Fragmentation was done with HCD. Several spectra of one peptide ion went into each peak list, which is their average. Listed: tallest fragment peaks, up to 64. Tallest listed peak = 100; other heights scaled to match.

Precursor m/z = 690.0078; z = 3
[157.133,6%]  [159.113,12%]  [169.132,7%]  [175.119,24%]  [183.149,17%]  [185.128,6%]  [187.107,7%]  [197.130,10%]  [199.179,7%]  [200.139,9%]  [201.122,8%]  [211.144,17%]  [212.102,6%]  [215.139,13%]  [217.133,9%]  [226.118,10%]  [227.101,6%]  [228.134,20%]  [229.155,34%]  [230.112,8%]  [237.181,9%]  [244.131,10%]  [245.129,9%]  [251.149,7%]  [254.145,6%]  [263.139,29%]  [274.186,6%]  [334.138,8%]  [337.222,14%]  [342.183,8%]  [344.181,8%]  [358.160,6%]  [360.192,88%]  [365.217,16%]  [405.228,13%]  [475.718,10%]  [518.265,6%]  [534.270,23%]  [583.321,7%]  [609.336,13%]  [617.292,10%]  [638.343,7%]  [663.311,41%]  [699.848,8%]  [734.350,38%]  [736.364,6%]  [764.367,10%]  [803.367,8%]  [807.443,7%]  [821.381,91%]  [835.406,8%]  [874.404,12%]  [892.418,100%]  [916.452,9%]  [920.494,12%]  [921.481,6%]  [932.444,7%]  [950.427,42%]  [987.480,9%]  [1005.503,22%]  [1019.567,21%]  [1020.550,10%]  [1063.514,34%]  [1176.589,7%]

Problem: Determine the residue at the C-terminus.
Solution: It is arginine (R).

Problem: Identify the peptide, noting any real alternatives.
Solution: {"MKDELFADLLASAEEMVR": "99%"}

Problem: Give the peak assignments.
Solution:
m/z 175.119: y1
m/z 274.186: y2
m/z 405.228: y3
m/z 534.270: y4
m/z 663.311: y5
m/z 734.350: y6
m/z 821.381: y7
m/z 892.418: y8
m/z 1005.503: y9
m/z 617.292: b5
m/z 764.367: b6
m/z 835.406: b7
m/z 950.427: b8
m/z 475.718: b8(2+)
m/z 1063.514: b9
m/z 1176.589: b10
m/z 803.367: y7-18
m/z 874.404: y8-18
m/z 987.480: y9-18
m/z 736.364: a6
m/z 157.133: int(LA-28)
m/z 185.128: int(LA)
m/z 212.102: int(ASA-18)
m/z 230.112: int(ASA)
m/z 244.131: int(KD)
m/z 334.138: int(FAD)
m/z 358.160: int(DEL)